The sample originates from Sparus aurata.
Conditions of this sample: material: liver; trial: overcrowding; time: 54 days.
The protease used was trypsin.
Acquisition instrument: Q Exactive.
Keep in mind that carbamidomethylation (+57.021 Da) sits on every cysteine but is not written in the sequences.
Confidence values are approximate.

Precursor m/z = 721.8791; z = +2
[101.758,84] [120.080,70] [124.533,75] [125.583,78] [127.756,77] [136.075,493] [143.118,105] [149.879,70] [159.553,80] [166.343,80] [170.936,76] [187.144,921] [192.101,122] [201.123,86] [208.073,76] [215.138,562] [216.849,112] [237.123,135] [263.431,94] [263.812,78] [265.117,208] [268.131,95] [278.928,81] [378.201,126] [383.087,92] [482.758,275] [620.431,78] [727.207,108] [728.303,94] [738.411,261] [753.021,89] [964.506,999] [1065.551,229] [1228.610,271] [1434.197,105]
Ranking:
#1 TLYTPESTVLYR (highly likely)
Chemical formula: C66H103N15O21 | Monoisotopic mass: 1441.7453 Da | Precursor error: -1.1 ppm | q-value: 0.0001 | Measured neutral mass: 1441.744 Da
Peak annotations: y8 964.506 | a2 187.144 | b2 215.138 | imm Y 136.075 | y8^2 482.758 | y10 1228.610 | y6 738.411 | y9 1065.551 | internal YT 265.117 | internal YT-CO 237.123 | b3 378.201 | internal TV 201.123